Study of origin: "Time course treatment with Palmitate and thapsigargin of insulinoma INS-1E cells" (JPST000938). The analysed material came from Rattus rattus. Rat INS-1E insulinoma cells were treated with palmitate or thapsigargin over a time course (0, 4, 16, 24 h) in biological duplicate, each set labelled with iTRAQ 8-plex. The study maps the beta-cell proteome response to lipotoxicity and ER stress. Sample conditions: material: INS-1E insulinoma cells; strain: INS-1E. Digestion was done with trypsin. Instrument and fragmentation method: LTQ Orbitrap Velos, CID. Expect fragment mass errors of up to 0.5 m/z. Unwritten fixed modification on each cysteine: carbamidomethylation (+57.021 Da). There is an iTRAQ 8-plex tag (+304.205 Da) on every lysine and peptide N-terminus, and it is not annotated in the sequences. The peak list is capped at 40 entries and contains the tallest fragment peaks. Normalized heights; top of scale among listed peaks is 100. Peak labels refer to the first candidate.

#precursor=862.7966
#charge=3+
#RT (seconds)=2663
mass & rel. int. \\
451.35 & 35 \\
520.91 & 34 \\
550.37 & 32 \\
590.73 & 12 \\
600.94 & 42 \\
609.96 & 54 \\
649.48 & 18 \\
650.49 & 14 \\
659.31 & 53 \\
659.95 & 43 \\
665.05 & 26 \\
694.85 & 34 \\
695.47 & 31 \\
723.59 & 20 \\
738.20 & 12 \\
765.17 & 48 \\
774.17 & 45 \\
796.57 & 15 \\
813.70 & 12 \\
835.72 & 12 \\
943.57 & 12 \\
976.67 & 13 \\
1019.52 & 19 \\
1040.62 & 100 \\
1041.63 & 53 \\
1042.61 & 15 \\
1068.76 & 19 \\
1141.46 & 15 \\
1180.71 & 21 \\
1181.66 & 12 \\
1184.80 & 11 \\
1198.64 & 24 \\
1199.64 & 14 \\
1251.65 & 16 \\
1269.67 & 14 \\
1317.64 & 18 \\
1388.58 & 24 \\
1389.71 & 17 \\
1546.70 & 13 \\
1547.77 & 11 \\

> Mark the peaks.
mz,ion
451.35,y1
520.91,y6++
550.37,y2
609.96,b8++
649.48,y3
659.31,b9++
694.85,b10++
723.59,b11++
765.17,b12-H2O++
774.17,b12++
796.57,y4
813.70,b13-H2O++
943.57,y5
1040.62,y6
1041.63,y6 M+1
1068.76,b17++
1180.71,y8-H2O
1198.64,y8
1199.64,y8 M+1
1269.67,y9
1317.64,b9
1388.58,b10
1389.71,b10 M+1
1546.70,b12
1547.77,b12 M+1

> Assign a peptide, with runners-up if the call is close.
GHVFEESQVAGTPM(+15.99)FVVK
Reliability: 99%
Could also be: none close

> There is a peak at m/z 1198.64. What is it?
The ion y8 accounts for m/z 1198.64: the last 8 residues (GTPMFVVK), charge 1+.

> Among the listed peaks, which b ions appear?
b8, b9, b10, b11, b12 and b17.

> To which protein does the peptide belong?
Elongation factor 2 (Eef2, P05197, Rattus norvegicus), residues 768 to 785; the same sequence is also encoded elsewhere (other genes: 1).